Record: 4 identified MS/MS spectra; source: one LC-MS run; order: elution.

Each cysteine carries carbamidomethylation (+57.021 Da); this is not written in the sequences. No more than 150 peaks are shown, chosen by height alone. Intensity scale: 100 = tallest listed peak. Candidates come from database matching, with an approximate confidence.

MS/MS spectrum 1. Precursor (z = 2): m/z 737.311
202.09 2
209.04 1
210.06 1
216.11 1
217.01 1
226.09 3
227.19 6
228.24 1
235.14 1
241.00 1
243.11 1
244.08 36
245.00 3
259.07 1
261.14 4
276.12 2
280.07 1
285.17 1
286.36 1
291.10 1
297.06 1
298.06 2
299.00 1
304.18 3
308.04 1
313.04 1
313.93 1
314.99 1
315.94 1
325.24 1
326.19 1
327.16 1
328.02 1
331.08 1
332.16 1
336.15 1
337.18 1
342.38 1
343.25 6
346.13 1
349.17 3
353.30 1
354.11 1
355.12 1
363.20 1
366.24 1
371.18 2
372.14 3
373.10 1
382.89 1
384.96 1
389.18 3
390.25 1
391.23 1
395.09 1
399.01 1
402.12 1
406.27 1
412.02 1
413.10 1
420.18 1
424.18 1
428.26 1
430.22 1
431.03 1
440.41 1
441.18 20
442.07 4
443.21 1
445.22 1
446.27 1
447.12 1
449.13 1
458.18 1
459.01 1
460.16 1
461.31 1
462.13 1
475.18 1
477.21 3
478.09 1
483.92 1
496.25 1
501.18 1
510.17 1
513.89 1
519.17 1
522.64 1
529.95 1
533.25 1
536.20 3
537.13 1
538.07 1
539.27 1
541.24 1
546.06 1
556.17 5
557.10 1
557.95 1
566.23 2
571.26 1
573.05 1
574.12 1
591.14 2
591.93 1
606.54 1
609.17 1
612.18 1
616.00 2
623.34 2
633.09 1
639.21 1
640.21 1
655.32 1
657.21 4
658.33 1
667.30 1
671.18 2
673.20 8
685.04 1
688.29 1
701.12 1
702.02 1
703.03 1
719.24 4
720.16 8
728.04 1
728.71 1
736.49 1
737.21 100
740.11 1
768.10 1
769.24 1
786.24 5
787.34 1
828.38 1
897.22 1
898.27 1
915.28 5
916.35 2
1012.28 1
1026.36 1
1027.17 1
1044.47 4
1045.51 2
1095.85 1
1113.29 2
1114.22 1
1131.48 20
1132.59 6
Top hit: DQVSEEETN[Deamidated]HER
Conf.: firm, 98%
Not ruled out: none found
Elemental formula: C57H88N18O28
Cleavages seen: 9 of 11
Species: Bacillus subtilis
Identified fragments:
- y2, 304.18
- y3, 441.18
- y4, 556.17
- y5, 657.21
- y6, 786.24
- y7, 915.28
- y8, 1044.47
- y9, 1131.48
- b2, 244.08
- b3, 343.25
- b4, 430.22
- y3-17, 424.18
- y8-18, 1026.36
- b2-18, 226.09
- b2-17, 227.19
- b3-18, 325.24
- b4-17, 413.10
- b5-18, 541.24
- b6-17, 671.18
- a2, 216.11
- y3 13C, 442.07
- y4 13C, 557.10
- y5 13C, 658.33
- y6 13C, 787.34
- y7 13C, 916.35
- y8-18 13C, 1027.17
- y8 13C, 1045.51
- y9 13C, 1132.59

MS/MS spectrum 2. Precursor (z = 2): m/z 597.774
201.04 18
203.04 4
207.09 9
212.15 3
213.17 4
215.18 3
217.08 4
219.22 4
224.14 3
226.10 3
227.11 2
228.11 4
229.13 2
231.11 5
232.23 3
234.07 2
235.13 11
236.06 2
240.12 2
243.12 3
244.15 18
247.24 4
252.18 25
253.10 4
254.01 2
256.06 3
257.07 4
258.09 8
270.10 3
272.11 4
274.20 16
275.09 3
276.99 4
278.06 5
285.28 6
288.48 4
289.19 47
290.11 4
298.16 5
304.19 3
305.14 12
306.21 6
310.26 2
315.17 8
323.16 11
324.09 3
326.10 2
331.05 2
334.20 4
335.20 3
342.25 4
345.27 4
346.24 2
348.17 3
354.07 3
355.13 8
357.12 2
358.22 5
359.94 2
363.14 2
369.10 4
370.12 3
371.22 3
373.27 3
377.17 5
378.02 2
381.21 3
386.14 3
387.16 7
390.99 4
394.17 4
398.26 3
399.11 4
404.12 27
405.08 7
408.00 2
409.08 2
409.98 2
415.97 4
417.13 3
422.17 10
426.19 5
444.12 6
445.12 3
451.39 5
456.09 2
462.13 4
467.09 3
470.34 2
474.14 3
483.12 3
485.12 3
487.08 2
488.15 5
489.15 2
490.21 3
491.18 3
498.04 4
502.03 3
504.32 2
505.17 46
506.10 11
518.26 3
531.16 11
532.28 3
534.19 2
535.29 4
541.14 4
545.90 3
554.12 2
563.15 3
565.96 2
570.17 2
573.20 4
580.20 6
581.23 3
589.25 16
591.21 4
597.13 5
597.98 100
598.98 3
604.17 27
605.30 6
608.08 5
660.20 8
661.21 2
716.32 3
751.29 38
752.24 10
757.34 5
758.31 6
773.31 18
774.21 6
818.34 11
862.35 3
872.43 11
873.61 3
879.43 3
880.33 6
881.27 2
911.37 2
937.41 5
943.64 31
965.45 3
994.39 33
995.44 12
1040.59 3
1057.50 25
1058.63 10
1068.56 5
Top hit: AEGGEFVTN[Deamidated]GGR
Conf.: good, 95%
Not ruled out: none found
Elemental formula: C49H75N15O20
Cleavages seen: 8 of 11
Species: Bacillus subtilis
Identified fragments:
- y3, 289.19
- y4, 404.12
- y5, 505.17
- y6, 604.17
- y7, 751.29
- y8, 880.33
- y9, 937.41
- y10, 994.39
- b2, 201.04
- b3, 258.09
- b4, 315.17
- b5, 444.12
- b6, 591.21
- y3-17, 272.11
- y4-18, 386.14
- y5-17, 488.15
- y8-18, 862.35
- b3-18, 240.12
- b5-18, 426.19
- b6-18, 573.20
- b8-18, 773.31
- p-18^2, 589.25
- y4 13C, 405.08
- y5-17 13C, 489.15
- y5 13C, 506.10
- y6 13C, 605.30
- y7 13C, 752.24
- b8-18 13C, 774.21
- y8 13C, 881.27
- y10 13C, 995.44

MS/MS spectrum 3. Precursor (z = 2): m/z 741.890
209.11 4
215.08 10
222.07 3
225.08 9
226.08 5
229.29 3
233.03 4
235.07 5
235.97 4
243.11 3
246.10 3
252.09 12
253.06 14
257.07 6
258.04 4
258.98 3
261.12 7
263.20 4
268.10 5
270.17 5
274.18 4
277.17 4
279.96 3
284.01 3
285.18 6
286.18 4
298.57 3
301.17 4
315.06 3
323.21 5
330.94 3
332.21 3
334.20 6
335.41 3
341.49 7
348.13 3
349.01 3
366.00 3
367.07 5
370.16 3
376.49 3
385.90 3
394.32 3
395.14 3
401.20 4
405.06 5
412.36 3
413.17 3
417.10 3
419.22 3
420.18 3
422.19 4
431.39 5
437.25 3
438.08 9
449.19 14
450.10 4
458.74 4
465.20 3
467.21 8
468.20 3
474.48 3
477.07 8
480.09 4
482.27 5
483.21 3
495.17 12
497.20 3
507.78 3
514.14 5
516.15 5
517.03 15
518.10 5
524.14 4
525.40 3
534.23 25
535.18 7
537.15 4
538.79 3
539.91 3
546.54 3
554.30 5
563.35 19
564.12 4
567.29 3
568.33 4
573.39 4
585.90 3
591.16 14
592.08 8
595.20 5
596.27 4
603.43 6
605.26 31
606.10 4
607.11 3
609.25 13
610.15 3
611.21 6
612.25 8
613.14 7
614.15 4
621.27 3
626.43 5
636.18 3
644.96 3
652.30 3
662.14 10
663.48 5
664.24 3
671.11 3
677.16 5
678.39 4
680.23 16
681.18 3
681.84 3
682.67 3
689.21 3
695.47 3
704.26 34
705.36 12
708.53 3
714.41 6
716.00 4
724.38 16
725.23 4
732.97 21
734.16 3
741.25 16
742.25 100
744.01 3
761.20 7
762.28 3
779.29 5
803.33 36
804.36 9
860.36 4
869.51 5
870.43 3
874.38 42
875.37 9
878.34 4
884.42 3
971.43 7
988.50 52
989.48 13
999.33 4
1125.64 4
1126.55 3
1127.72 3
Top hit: ELDHNAVVAPYVR
Conf.: firm, 99%
Not ruled out: none found
Elemental formula: C66H103N19O20
Cleavages seen: 10 of 12
Species: Bacillus subtilis
Identified fragments:
- y2, 274.18
- y3, 437.25
- y4, 534.23
- y5, 605.26
- y6, 704.26
- y7, 803.33
- y8, 874.38
- y9, 988.50
- y10, 1125.64
- y10^2, 563.35
- b2, 243.11
- b4, 495.17
- b5, 609.25
- b6, 680.23
- b7, 779.29
- b8, 878.34
- y2-17, 257.07
- y3-18, 419.22
- y9-17, 971.43
- b2-18, 225.08
- b4-18, 477.07
- b5-18, 591.16
- b6-18, 662.14
- b7-18, 761.20
- b8-18, 860.36
- a2, 215.08
- a4, 467.21
- p-18^2, 732.97
- y4 13C, 535.18
- y5 13C, 606.10
- b5 13C, 610.15
- b6 13C, 681.18
- y6 13C, 705.36
- y7 13C, 804.36
- y8 13C, 875.37
- y9 13C, 989.48
- y10 13C, 1126.55

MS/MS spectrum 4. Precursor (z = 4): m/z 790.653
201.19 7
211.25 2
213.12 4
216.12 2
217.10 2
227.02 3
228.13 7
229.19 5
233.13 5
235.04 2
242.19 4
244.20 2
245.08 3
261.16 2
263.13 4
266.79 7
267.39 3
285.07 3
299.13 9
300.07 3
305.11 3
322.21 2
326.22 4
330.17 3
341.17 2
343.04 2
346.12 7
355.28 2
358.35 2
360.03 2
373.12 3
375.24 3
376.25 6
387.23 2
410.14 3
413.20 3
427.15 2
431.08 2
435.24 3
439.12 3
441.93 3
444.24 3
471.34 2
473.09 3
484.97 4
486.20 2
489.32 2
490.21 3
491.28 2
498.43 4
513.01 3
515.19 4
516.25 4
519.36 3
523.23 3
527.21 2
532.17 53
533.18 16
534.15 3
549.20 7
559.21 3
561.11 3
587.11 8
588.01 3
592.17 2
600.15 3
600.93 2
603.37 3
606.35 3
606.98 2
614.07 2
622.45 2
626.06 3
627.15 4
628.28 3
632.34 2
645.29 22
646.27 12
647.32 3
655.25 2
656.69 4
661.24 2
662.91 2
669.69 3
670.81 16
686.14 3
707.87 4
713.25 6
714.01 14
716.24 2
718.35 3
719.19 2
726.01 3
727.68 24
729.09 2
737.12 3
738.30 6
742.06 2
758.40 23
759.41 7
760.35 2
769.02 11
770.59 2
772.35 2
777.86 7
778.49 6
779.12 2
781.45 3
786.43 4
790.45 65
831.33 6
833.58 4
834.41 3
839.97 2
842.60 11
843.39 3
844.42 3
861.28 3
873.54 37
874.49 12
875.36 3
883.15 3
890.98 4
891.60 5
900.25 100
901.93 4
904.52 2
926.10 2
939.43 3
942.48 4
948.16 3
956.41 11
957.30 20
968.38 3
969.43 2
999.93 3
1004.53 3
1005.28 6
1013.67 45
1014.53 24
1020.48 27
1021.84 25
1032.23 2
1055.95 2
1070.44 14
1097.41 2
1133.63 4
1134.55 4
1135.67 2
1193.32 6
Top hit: REETAPFHENEITEDINLFDILPLFR via the M+1 peak
Conf.: good, 95%
Not ruled out: none found
Elemental formula: C143H216N36O45
Cleavages seen: 16 of 25
Species: Bacillus subtilis
Identified fragments:
- y3, 435.24
- y4, 532.17
- y5, 645.29
- y6, 758.40
- y7, 873.54
- y8, 1020.48
- y9, 1133.63
- b5, 587.11
- b7, 831.33
- b8, 968.38
- b9, 1097.41
- b11^2, 670.81
- b12^2, 727.68
- b14^2, 842.60
- b15^2, 900.25
- b16^2, 956.41
- b17^2, 1013.67
- b18^2, 1070.44
- b13-18^2, 769.02
- y4 13C, 533.18
- b5 13C, 588.01
- y5 13C, 646.27
- y6 13C, 759.41
- y7 13C, 874.49
- b8 13C, 969.43

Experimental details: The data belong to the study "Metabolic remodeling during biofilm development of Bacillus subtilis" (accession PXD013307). Taxonomy: Bacillus subtilis subsp. subtilis NCIB 3610 = ATCC 6051 = DSM 10. Time-resolved study of metabolic remodeling during pellicle biofilm development in Bacillus subtilis, combining metabolomics, transcriptomics and proteomics. Biofilm cells were sampled at time points from 8 to 32 hours of growth; these runs are proteomic analyses of late biofilm time points. Cell pellets lysed in 6 M guanidine HCl with heating, methanol precipitation, reduction/alkylation (TCEP/CAA) in urea, overnight trypsin digestion, Strata-X desalting; peptides analysed by nanoLC-MS/MS on Orbitrap instruments. Sample details: strain: NCIB 3610; material: pellicle biofilm cells; time: 28 h. Proteins were proteolysed with trypsin. The data were collected using HCD fragmentation. The fragment scans are low resolution (about ±0.5 m/z).